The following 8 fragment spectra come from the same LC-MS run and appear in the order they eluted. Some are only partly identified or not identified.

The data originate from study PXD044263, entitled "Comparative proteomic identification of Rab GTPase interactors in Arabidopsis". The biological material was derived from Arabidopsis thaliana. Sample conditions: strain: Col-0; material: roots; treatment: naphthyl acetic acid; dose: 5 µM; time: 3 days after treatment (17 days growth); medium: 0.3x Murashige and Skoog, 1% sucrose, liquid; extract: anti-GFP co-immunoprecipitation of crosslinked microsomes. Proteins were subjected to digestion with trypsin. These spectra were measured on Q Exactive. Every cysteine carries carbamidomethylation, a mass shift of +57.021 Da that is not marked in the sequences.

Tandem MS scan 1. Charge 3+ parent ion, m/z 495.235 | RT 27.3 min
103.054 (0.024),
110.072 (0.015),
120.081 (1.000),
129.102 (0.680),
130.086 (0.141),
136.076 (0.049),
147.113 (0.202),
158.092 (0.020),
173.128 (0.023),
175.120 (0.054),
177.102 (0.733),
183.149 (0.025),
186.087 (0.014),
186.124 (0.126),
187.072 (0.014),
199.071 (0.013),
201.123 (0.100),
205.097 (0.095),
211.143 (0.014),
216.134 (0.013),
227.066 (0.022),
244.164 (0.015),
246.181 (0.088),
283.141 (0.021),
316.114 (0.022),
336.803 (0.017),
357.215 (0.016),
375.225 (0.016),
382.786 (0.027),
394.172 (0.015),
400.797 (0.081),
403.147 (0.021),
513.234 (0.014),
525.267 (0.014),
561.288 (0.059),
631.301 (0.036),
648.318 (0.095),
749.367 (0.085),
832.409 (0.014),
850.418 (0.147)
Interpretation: GFEDGKTTSGEEVK (0.99)
Bonds covered: 8 of 13 | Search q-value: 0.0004 | Measured neutral mass: 1482.683 Da
Fragment ions: immonium F (120.081) | a2 (177.102) | y1-18 (129.102) | y1 (147.113) | y8 (850.418) | y1-17 (130.086) | int(GK) (186.124) | y6 (648.318) | b2 (205.097) | y2 (246.181) | y7 (749.367) | y5 (561.288) | int(GEE) (316.114) | int(SGEE) (403.147) | y3 (375.225) | y3-18 (357.215) | int(GE) (187.072) | y8-18 (832.409)

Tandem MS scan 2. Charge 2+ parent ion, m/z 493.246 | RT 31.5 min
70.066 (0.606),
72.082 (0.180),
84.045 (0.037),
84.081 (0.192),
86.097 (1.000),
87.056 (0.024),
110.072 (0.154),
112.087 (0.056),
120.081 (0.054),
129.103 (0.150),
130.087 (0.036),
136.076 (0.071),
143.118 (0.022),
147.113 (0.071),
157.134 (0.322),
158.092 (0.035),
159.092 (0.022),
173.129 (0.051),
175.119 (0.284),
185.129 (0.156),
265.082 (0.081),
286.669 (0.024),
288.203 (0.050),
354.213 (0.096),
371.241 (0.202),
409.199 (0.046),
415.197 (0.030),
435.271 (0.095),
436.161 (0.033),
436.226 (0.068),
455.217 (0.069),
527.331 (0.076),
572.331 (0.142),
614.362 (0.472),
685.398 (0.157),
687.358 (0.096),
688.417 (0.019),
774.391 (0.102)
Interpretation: NPSDHFLR (0.99)
Bonds covered: 7 of 7 | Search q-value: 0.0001 | Measured neutral mass: 984.477 Da
Fragment ions: immonium L/I (86.097) | immonium P (70.066) | y1 (175.119) | immonium H (110.072) | y4 (572.331) | y6 (774.391) | y5 (687.358) | y3 (435.271) | y7^2 (436.226) | immonium R-17 (112.087) | immonium F (120.081) | y2 (288.203) | y1-17 (158.092) | y4^2 (286.669) | a1 (87.056)

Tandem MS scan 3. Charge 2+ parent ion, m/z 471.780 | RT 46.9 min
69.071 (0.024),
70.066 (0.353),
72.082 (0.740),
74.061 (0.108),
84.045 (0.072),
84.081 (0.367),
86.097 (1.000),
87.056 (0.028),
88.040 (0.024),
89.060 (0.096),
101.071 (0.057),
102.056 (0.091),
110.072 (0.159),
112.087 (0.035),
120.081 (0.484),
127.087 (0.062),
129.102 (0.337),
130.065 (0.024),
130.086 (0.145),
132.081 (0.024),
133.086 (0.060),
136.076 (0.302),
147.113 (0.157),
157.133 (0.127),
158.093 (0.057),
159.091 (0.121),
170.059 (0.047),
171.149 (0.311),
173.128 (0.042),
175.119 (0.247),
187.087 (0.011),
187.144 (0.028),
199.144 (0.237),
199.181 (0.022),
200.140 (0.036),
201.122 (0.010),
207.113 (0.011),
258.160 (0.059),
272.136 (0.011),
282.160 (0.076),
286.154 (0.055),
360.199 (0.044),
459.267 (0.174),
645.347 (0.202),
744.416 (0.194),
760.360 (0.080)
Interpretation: VVVWVANR (0.99)
Bonds covered: 5 of 7 | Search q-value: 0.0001 | Measured neutral mass: 941.545 Da
Fragment ions: immonium V (72.082) | a2 (171.149) | y1 (175.119) | b2 (199.144) | y5 (645.347) | y6 (744.416) | y4 (459.267) | immonium W (159.091) | y1-17 (158.093) | y3 (360.199) | immonium R-17 (112.087) | immonium N (87.056) | y2-17 (272.136)

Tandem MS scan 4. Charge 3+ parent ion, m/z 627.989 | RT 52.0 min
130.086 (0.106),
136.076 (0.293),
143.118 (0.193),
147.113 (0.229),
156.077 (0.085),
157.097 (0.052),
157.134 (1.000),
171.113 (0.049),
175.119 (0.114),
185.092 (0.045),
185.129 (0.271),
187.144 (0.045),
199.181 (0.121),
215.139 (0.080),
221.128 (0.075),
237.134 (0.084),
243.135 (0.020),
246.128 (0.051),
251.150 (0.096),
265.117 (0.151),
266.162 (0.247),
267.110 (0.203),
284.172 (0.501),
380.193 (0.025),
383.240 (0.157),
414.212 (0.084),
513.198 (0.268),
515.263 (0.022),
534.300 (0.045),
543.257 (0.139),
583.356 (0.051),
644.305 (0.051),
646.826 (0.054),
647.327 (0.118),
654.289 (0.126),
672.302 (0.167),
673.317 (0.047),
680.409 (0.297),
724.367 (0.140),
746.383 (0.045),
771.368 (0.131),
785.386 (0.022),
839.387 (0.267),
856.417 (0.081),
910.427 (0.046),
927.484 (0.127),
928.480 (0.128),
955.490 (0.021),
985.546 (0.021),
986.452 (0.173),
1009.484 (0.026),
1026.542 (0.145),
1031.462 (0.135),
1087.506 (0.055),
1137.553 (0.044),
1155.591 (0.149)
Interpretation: ALEYLHEVCSPSIVHK (0.99)
Bonds covered: 10 of 15 | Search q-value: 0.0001 | Measured neutral mass: 1880.945 Da
Fragment ions: a2 (157.134) | y2 (284.172) | y6 (680.409) | immonium Y (136.076) | b2 (185.129) | y2-18 (266.162) | y1 (147.113) | int(HE) (267.110) | y3 (383.240) | y10 (1155.591) | y9 (1026.542) | int(EYLH) (543.257) | y1-17 (130.086) | int(LH) (251.150) | int(VH) (237.134) | int(YLH) (414.212) | b7 (856.417) | int(LE-28) (215.139) | y11^2 (646.826) | int(SP-28) (157.097) | y5 (583.356) | int(PSIVH) (534.300) | int(SP) (185.092) | int(LHE) (380.193) | b8 (955.490) | int(LE) (243.135)

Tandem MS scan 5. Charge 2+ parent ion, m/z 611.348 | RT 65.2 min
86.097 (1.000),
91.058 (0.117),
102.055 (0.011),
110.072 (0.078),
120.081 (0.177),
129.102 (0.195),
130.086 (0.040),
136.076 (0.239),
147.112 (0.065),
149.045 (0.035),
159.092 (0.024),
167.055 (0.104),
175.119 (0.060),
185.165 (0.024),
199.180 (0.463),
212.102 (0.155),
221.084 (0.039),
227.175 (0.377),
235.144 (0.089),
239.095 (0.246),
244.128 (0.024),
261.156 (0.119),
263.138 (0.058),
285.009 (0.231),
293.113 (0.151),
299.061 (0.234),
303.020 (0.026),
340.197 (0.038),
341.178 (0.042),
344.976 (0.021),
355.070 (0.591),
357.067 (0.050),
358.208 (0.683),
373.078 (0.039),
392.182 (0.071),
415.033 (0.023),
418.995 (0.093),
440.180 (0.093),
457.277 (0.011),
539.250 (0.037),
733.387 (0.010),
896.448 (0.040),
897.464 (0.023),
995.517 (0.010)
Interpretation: ILVYEFVPNK (0.70); or LLVYEFVPNK (0.25)
Measured neutral mass: 1220.681 Da
Fragment ions under the best match: immonium L/I (86.097) | y3 (358.208) | a2 (199.180) | b2 (227.175) | immonium Y (136.076) | y1-18 (129.102) | immonium F (120.081) | int(PN) (212.102) | int(YE) (293.113) | y2 (261.156) | int(YEF) (440.180) | int(VY-28) (235.144) | int(VYE) (392.182) | y1 (147.112) | int(VY) (263.138) | y3-17 (341.178) | y7 (896.448) | y1-17 (130.086) | y3-18 (340.197) | int(VYEF) (539.250) | y2-17 (244.128) | y4 (457.277) | immonium E (102.055) | y8 (995.517) | y6 (733.387)

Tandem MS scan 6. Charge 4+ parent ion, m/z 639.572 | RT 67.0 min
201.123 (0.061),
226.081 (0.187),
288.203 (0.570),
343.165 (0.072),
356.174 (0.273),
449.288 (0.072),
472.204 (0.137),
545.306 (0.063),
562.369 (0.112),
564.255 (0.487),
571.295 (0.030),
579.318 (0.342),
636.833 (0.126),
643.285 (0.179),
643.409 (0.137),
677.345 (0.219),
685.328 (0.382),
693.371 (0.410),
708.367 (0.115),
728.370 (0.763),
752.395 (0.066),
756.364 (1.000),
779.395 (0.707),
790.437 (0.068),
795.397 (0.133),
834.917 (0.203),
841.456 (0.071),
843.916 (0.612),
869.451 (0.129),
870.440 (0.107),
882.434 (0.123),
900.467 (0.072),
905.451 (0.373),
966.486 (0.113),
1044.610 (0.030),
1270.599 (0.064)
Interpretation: IGRDENALEGDLDNERDILELR (0.90)
Bonds covered: 9 of 21 | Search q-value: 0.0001 | Measured neutral mass: 2554.259 Da
Fragment ions: b7 (756.364) | a7 (728.370) | y13^2 (779.395) | y14^2 (843.916) | y2 (288.203) | y11^2 (693.371) | b6 (685.328) | y9^2 (579.318) | y14-18^2 (834.917) | y5 (643.409) | int(LDNE) (472.204) | b8 (869.451) | y10^2 (636.833) | b6^2 (343.165) | y15^2 (900.467) | a8 (841.456)

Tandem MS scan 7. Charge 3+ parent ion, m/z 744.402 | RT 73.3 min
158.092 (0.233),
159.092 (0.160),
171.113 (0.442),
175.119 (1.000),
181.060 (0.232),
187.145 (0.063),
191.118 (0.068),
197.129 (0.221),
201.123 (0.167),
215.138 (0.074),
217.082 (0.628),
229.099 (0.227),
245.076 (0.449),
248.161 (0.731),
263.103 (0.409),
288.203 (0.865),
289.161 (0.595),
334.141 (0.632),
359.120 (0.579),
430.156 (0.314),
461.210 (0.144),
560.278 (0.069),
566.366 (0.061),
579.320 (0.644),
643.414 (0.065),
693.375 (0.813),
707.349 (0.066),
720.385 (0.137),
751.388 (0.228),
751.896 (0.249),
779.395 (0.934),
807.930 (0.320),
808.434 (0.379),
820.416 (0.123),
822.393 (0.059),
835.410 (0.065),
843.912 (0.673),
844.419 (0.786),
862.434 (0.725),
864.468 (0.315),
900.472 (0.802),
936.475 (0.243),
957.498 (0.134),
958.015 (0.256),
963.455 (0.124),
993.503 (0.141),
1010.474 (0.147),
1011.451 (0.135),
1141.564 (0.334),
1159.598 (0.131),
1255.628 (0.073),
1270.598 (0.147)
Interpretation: VAFDALLWRPVNEGSSQITK (0.90)
Bonds covered: 8 of 19 | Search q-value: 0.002 | Measured neutral mass: 2230.184 Da
Fragment ions: y2 (248.161) | b2 (171.113) | y14^2 isotope (808.434) | y11-18 (1141.564) | y14^2 (807.930) | y15^2 (864.468) | y13^2 isotope (751.896) | y13^2 (751.388) | immonium W (159.092) | y7 (720.385) | y17^2 (957.498) | y11 (1159.598)

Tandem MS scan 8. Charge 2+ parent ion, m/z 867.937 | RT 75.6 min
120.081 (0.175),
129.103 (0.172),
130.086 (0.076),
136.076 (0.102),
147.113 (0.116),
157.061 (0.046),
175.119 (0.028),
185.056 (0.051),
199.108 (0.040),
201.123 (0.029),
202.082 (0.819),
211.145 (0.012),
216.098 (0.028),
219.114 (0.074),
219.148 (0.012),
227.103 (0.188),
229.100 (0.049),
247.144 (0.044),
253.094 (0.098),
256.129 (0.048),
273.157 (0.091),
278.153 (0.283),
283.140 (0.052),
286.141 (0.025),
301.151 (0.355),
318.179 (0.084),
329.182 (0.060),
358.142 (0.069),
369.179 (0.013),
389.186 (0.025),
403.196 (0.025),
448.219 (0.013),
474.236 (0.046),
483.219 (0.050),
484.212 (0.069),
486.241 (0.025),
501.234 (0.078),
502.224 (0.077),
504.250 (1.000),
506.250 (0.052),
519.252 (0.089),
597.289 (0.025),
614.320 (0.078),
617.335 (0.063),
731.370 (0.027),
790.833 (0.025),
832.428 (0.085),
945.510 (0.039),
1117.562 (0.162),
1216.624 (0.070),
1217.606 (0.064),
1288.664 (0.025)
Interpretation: SNVFAVGDITNIPEMK (0.99)
Bonds covered: 12 of 15 | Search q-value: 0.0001 | Measured neutral mass: 1733.859 Da
Fragment ions: y4 (504.250) | b2 (202.082) | b3 (301.151) | y2 (278.153) | int(PE) (227.103) | immonium F (120.081) | y1-18 (129.103) | y10 (1117.562) | y1 (147.113) | a3 (273.157) | b5 (519.252) | y7 (832.428) | int(VFA) (318.179) | b5-17 (502.224) | y1-17 (130.086) | int(FA) (219.114) | y11 (1216.624) | int(PEM) (358.142) | y5 (617.335) | int(ITN) (329.182) | b3-18 (283.140) | b2-17 (185.056) | int(VF) (247.144) | int(PE-28) (199.108) | y8 (945.510) | int(TN) (216.098) | y6 (731.370) | y4-18 (486.241) | y3-18 (389.186) | int(GDI) (286.141) | b4 (448.219) | int(VF-28) (219.148) | int(IP) (211.145)